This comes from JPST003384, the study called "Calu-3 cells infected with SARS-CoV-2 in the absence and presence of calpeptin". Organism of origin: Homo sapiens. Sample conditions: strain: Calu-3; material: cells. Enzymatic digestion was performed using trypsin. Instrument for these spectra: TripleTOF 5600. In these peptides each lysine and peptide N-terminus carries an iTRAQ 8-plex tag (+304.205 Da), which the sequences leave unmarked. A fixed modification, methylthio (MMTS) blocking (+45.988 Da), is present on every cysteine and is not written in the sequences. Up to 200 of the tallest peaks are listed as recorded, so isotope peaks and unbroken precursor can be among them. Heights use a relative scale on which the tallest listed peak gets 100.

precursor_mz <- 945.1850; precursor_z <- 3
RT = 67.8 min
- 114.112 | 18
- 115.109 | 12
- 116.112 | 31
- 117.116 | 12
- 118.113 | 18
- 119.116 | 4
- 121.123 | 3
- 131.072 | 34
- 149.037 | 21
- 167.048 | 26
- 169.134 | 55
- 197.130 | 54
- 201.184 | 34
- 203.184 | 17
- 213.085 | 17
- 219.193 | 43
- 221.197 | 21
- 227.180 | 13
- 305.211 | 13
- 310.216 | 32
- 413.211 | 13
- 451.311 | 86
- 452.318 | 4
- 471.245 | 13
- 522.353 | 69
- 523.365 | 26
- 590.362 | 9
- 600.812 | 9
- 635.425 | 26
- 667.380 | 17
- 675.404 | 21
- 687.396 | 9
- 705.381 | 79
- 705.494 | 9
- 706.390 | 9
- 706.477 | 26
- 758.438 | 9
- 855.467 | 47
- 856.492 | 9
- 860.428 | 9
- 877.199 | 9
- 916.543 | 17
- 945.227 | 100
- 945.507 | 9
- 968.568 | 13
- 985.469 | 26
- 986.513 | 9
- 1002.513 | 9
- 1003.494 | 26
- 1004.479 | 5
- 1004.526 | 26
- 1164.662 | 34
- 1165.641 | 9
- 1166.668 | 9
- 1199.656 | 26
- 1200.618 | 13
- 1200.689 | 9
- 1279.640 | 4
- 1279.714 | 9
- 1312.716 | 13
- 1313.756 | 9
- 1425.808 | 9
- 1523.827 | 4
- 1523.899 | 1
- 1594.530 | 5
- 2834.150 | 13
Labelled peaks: y1 +K = 451.311, y2 +A = 522.353, y4 +AL = 706.477, y5 +C = 855.467, y6 +L = 968.568, y8 +PV = 1164.662, y9 +D = 1279.714, b2 +WV = 590.362, b3 +D = 705.381, b6 +PNS = 1003.494, b8 +PV = 1199.656, b9 +L = 1312.716, b10 +L = 1425.808, internal-LLED = 471.245, whole tag = 305.211, reporter ion = 114.112, reporter ion = 115.109, reporter ion = 116.112, reporter ion = 117.116, reporter ion = 118.113, reporter ion = 119.116, reporter ion = 121.123, y1 isotope = 452.318, b3 isotope = 706.390
First choice: WVDPNSPVLLEDPVLCALAK
Estimated confidence: high, 99%
Modifications: only the fixed ones | Calculated monoisotopic mass: 2832.5379 Da | Cleavages seen: 13 of 19 | Observed mass: 2832.533 Da | Residues the ladder does not order: W1-V2, P4-S6, P7-V8, P13-V14, A17-L18